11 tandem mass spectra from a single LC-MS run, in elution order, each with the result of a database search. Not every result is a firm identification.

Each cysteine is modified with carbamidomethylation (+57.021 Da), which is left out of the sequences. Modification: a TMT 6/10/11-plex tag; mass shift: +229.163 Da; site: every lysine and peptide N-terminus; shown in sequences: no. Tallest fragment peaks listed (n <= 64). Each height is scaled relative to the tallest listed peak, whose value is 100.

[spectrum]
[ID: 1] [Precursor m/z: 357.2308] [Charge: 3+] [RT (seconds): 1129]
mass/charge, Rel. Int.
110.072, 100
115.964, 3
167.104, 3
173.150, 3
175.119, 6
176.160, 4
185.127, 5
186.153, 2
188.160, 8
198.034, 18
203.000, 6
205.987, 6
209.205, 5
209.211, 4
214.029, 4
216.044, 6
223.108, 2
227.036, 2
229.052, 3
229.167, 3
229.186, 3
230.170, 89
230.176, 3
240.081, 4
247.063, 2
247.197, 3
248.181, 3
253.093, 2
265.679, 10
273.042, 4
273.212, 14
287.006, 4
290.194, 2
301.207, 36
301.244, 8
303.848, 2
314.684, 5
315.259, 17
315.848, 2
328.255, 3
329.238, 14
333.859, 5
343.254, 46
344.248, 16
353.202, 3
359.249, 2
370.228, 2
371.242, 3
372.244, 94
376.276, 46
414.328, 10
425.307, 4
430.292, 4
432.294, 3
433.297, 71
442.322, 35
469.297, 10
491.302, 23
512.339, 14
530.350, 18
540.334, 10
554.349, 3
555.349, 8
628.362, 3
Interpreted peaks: {"230.17": "cleaved tag", "265.68": "y3^2", "273.21": "a1", "301.21": "b1", "344.25": "a2", "359.25": "y1-17", "372.24": "b2", "376.28": "y1", "433.30": "y2", "469.30": "b3", "512.34": "y3-18", "530.35": "y3", "540.33": "b4"}
Sequences that fit:
* AAPAPGK | very high, 99%
Intensity explained: 50%
Species: Homo sapiens
Stretches of unproven order: none

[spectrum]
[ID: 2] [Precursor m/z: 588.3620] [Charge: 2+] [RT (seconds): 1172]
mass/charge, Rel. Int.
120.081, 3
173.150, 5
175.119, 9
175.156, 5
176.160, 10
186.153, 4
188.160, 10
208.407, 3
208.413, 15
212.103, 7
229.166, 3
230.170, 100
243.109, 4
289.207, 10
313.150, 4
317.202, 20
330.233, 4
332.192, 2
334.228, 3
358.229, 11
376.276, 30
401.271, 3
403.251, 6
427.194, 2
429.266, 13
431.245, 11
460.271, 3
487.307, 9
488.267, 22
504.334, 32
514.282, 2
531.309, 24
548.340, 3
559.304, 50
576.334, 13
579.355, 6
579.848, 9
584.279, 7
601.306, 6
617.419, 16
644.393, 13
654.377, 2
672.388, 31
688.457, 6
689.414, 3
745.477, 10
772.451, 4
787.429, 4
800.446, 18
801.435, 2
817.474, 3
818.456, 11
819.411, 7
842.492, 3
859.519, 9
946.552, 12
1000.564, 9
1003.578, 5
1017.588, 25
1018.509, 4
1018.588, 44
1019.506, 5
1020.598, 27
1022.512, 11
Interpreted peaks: {"230.17": "cleaved tag", "243.11": "NGA internal", "289.21": "a1", "317.20": "b1", "376.28": "y1", "403.25": "a2", "431.25": "b2", "460.27": "a3", "487.31": "y2-17", "488.27": "b3", "504.33": "y2", "531.31": "a4", "559.30": "b4", "579.36": "p-18^2", "579.85": "p-17^2", "617.42": "y3", "644.39": "a5", "654.38": "b5-18", "672.39": "b5", "688.46": "y4", "745.48": "y5", "772.45": "a6", "800.45": "b6", "842.49": "y6-17", "859.52": "y6"}
Sequences that fit:
* SNGAIQK | very high, 99%
Intensity explained: 59%
Species: Homo sapiens
Stretches of unproven order: none
Looks chimeric with: QAFPNTNR (2+, m/z 588.82): y1 175.12, b2 429.27, b3 576.33, y5 601.31, b5 787.43, y7 819.41

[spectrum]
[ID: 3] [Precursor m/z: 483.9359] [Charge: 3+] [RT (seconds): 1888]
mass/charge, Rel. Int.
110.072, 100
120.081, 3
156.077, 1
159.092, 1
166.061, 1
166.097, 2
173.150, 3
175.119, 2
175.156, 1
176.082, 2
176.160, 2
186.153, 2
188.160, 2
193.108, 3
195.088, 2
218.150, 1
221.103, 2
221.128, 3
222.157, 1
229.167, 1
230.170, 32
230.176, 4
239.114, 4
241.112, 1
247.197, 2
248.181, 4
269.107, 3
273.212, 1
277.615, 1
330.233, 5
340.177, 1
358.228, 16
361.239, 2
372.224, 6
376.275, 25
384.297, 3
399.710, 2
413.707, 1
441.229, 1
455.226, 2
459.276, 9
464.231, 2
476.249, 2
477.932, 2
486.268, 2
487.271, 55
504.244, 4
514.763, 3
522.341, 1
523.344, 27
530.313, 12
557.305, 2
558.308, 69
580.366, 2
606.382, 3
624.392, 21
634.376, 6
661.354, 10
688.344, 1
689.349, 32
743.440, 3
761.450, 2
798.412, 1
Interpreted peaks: {"110.07": "H immonium", "120.08": "F immonium", "221.10": "HT-18 internal", "230.17": "cleaved tag", "239.11": "HT internal", "241.11": "MH-28 internal", "269.11": "MH internal", "330.23": "a1", "358.23": "b1", "372.22": "y4-18^2", "376.28": "y1", "413.71": "b5^2", "455.23": "b6-18^2", "459.28": "a2", "464.23": "b6^2", "477.93": "p-18^3", "487.27": "b2", "523.34": "y2", "530.31": "a3", "558.31": "b3", "606.38": "y3-18", "624.39": "y3", "661.35": "a4", "689.35": "b4", "743.44": "y4-18", "761.45": "y4"}
Sequences that fit:
* QEAMHTFK | very high, 99%
Intensity explained: 85%
Species: Homo sapiens
Stretches of unproven order: none

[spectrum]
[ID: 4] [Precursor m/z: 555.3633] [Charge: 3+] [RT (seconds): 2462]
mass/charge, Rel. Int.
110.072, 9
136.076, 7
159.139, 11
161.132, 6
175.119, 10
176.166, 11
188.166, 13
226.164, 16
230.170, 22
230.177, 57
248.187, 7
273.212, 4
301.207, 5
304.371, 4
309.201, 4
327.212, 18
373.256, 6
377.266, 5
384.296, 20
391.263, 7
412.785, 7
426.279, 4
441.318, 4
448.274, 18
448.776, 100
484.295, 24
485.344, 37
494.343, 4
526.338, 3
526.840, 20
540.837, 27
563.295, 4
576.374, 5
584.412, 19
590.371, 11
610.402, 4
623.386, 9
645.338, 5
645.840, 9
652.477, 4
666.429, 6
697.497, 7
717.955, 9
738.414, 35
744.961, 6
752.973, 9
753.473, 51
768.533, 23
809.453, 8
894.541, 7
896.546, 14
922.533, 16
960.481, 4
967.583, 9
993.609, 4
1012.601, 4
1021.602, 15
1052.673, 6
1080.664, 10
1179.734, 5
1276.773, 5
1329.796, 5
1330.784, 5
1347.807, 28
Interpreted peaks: {"110.07": "H immonium", "448.78": "y5^2", "484.30": "y6^2", "526.84": "b7^2", "576.37": "b8^2", "768.53": "b5", "896.55": "y5", "967.58": "y6", "1052.67": "b7"}
Sequences that fit:
* ILLQAQRVHK | moderate, 65%

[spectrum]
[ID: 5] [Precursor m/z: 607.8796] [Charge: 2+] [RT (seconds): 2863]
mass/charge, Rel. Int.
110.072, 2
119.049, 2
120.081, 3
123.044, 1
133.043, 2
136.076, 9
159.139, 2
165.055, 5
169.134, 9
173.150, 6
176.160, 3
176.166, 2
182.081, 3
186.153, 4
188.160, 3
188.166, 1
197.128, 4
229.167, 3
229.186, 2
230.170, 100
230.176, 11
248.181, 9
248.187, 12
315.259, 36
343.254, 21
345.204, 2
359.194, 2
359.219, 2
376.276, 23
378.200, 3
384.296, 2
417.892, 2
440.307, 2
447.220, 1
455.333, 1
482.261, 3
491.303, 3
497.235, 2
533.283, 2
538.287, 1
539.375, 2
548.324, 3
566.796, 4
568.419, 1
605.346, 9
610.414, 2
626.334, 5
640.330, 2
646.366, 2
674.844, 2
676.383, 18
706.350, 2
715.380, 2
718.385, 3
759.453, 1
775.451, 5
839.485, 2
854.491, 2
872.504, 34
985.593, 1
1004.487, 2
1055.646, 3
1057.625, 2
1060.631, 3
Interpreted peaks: {"230.17": "cleaved tag", "315.26": "a1", "343.25": "b1", "376.28": "y1", "440.31": "b2", "491.30": "y2", "497.24": "PVAGGD internal", "539.38": "b3", "548.32": "y3", "605.35": "y4", "610.41": "b4", "676.38": "y5", "775.45": "y6", "839.49": "b7", "854.49": "y7-18", "872.50": "y7"}
Sequences that fit:
* IPVAGGDK | very high, 99%
Intensity explained: 63%
Species: Homo sapiens
Stretches of unproven order: none

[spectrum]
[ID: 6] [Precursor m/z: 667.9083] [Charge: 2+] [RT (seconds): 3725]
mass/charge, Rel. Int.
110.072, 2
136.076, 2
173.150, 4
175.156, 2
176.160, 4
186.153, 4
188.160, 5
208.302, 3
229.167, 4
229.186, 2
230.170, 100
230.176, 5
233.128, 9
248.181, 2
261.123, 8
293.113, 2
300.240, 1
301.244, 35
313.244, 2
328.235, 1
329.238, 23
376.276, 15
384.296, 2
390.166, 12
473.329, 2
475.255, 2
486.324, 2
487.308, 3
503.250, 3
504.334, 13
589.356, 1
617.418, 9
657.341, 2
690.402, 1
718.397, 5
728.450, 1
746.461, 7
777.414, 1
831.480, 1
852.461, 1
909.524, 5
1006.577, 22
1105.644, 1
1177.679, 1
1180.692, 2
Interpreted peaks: {"136.08": "Y immonium", "230.17": "cleaved tag", "233.13": "PY-28 internal", "261.12": "PY internal", "293.11": "YE internal", "301.24": "a1", "329.24": "b1", "376.28": "y1", "390.17": "PYE internal", "486.32": "y2-18", "487.31": "y2-17", "503.25": "PYEI internal", "504.33": "y2", "589.36": "b3", "617.42": "y3", "690.40": "a4", "718.40": "b4", "728.45": "y4-18", "746.46": "y4", "831.48": "b5", "909.52": "y5", "1006.58": "y6"}
Sequences that fit:
* VPYEIQK | very high, 99%
Intensity explained: 84%
Species: Homo sapiens
Stretches of unproven order: none

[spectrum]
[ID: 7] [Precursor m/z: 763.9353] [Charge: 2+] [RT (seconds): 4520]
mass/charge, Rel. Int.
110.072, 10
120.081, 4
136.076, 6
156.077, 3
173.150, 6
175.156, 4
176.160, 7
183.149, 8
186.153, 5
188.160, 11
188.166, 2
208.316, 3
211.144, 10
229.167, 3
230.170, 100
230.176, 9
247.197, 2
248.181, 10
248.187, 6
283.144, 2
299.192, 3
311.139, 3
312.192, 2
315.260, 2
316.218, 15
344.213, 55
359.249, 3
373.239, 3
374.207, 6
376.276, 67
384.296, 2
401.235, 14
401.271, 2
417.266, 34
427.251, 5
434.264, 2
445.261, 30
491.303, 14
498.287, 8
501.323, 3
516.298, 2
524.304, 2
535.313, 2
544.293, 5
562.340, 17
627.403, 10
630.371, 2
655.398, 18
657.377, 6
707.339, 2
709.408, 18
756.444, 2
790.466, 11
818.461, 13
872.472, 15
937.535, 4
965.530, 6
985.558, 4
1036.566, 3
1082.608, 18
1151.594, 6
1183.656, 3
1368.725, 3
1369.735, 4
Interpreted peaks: {"120.08": "F immonium", "136.08": "Y immonium", "183.15": "PL-28 internal", "211.14": "PL internal", "230.17": "cleaved tag", "283.14": "YF-28 internal", "311.14": "YF internal", "312.19": "TPL internal", "316.22": "a1", "344.21": "b1", "359.25": "y1-17", "374.21": "PLY internal", "376.28": "y1", "417.27": "a2", "427.25": "b2-18", "445.26": "b2", "491.30": "y2", "524.30": "b3-18", "562.34": "y3", "627.40": "a4", "655.40": "b4", "707.34": "PLYFAD internal", "709.41": "y4", "790.47": "a5", "818.46": "b5", "872.47": "y5", "937.54": "a6", "965.53": "b6", "985.56": "y6", "1036.57": "b7", "1082.61": "y7", "1151.59": "b8", "1183.66": "y8"}
Sequences that fit:
* NTPLYFADK | very high, 99%
Intensity explained: 78%
Species: Homo sapiens
Stretches of unproven order: none

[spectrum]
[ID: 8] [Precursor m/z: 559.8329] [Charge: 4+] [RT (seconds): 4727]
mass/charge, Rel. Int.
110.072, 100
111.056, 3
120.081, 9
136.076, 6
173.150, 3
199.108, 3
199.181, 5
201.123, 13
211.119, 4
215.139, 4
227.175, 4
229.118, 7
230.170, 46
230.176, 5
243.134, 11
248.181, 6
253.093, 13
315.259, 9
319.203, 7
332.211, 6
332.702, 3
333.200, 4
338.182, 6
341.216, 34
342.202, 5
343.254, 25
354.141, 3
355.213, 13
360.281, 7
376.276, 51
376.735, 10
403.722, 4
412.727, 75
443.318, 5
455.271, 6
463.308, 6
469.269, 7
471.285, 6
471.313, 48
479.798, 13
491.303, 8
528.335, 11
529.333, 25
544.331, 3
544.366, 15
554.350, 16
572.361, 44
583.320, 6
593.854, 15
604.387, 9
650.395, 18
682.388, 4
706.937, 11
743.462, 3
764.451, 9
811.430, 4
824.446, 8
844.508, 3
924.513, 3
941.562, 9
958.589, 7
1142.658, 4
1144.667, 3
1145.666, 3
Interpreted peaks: {"110.07": "H immonium", "199.11": "PT internal", "199.18": "II-28 internal", "201.12": "DI-28 internal", "215.14": "IE-28 internal", "227.18": "II internal", "229.12": "DI internal", "230.17": "cleaved tag", "243.13": "IE internal", "253.09": "HD internal", "315.26": "a1", "342.20": "DII internal", "343.25": "b1", "354.14": "THD internal", "355.21": "b4^2", "376.28": "y1", "403.72": "b5-18^2", "412.73": "b5^2", "443.32": "a2", "469.27": "b6^2", "471.29": "y6-17^2", "471.31": "b2", "479.80": "y6^2", "491.30": "y2", "529.33": "y7^2", "544.37": "a3", "554.35": "b3-18", "572.36": "b3", "583.32": "PTRLD internal", "593.85": "y8^2", "604.39": "y3", "650.40": "y9^2", "706.94": "y10^2", "743.46": "y4-17", "764.45": "y11^2", "824.45": "b5", "844.51": "y5-17", "941.56": "y6-17", "958.59": "y6"}
Sequences that fit:
* LQTHDIIEVPTRLDK | very high, 99%
Intensity explained: 81%
Species: Homo sapiens
Stretches of unproven order: P10-R12

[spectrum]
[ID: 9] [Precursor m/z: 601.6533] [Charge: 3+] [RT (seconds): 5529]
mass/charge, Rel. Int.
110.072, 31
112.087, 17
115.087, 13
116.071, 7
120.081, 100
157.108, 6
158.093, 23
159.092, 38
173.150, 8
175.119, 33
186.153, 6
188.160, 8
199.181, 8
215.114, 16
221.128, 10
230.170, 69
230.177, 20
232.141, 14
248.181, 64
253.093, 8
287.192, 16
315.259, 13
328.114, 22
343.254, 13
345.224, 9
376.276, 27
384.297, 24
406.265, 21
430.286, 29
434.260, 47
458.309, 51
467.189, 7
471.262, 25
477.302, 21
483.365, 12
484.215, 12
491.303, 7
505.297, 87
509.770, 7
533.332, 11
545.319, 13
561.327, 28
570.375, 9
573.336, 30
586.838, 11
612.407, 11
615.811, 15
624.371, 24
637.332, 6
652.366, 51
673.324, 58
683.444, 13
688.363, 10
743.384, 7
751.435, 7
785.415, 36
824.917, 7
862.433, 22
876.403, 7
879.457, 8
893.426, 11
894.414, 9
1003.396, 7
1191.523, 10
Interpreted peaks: {"112.09": "R-17 immonium", "157.11": "y1-18", "158.09": "y1-17", "159.09": "W immonium", "175.12": "y1", "215.11": "y2-17", "230.17": "cleaved tag", "232.14": "y2", "315.26": "a1", "328.11": "PDD internal", "343.25": "b1", "345.22": "y3", "430.29": "b2", "458.31": "y4", "471.26": "y8^2", "484.22": "DRPD internal", "509.77": "b6^2", "533.33": "a3", "561.33": "b3", "573.34": "y5", "615.81": "b8^2", "673.32": "b9^2", "688.36": "y6", "785.42": "y7", "862.43": "b5"}
Sequences that fit:
* LSMWDRPDDLIGR | very high, 99%
Intensity explained: 44%
Species: Homo sapiens
Stretches of unproven order: W4-D5

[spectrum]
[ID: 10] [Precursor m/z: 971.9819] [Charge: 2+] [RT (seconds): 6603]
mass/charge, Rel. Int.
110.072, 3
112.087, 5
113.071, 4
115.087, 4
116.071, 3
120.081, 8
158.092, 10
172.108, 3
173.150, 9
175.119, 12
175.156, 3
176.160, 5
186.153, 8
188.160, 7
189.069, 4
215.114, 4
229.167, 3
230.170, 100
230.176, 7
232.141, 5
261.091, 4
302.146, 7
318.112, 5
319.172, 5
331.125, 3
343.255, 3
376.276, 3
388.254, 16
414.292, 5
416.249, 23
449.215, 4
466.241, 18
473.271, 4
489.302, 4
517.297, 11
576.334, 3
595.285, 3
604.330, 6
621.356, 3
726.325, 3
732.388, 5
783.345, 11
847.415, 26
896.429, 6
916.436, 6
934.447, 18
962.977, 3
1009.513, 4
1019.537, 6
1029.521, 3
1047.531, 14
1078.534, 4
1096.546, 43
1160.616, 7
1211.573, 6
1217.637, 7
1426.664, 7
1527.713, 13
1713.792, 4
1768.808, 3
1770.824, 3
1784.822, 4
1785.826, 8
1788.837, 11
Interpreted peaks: {"112.09": "R-17 immonium", "120.08": "F immonium", "158.09": "y1-17", "175.12": "y1", "189.07": "GM internal", "215.11": "y2-17", "230.17": "cleaved tag", "232.14": "y2", "261.09": "ME internal", "302.15": "y3-17", "318.11": "GME internal", "319.17": "y3", "331.13": "SQD internal", "388.25": "a1", "416.25": "b1", "449.22": "y4-17", "466.24": "y4", "489.30": "a2", "517.30": "b2", "576.33": "a3", "595.29": "y5", "604.33": "b3", "726.33": "y6", "732.39": "b4", "783.35": "y7", "847.42": "b5", "896.43": "y8", "916.44": "b6-18", "934.45": "b6", "962.98": "p-18^2", "1009.51": "y9", "1019.54": "a7", "1029.52": "b7-18", "1047.53": "b7", "1078.53": "y10-18", "1096.55": "y10", "1160.62": "b8", "1211.57": "y11", "1217.64": "b9", "1426.66": "y13", "1527.71": "y14"}
Sequences that fit:
* WTSQDSLLGMEFSGR | very high, 99%
Intensity explained: 80%
Species: Homo sapiens
Stretches of unproven order: none

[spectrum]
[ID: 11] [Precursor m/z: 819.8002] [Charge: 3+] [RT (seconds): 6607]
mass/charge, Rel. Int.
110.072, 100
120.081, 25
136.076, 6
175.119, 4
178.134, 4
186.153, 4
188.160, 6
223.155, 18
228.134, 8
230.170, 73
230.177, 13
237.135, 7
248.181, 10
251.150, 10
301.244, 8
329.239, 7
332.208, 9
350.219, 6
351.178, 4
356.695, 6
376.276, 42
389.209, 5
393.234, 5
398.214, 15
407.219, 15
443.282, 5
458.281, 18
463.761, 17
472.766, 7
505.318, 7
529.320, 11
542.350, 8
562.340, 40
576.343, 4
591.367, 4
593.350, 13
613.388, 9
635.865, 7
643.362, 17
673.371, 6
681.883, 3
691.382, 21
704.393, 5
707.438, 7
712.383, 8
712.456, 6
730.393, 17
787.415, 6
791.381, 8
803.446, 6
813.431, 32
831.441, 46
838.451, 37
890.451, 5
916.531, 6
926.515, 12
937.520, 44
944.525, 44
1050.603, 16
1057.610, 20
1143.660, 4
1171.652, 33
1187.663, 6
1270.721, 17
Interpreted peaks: {"110.07": "H immonium", "120.08": "F immonium", "223.16": "HI-28 internal", "228.13": "LN internal", "230.17": "cleaved tag", "237.14": "VH internal", "251.15": "HI internal", "301.24": "a1", "329.24": "b1", "350.22": "VHI internal", "351.18": "NVH internal", "376.28": "y1", "458.28": "b2", "505.32": "y2", "529.32": "b3", "562.34": "y3", "643.36": "b4", "673.37": "y4-18", "691.38": "y4", "704.39": "b11^2", "712.38": "b5-18", "730.39": "b5", "803.45": "a6", "813.43": "b6-18", "831.44": "b6", "838.45": "y5", "916.53": "a7", "926.52": "b7-18", "937.52": "y6", "944.53": "b7", "1050.60": "y7", "1057.61": "b8", "1143.66": "a9", "1171.65": "b9", "1187.66": "y8", "1270.72": "b10"}
Sequences that fit:
* VEANSTLLNVHIVFEGEK | very high, 99%
Intensity explained: 79%
Species: Homo sapiens
Stretches of unproven order: none

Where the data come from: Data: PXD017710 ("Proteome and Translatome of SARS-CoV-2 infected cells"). The sample was prepared from Homo sapiens. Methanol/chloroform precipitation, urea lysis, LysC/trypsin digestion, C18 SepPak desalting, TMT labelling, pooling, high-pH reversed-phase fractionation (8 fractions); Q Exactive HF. The sample: run type: fraction series; material: cells; fraction: 5. Cleaved with trypsin. The instrument was Q Exactive HF, and the fragmentation method was HCD.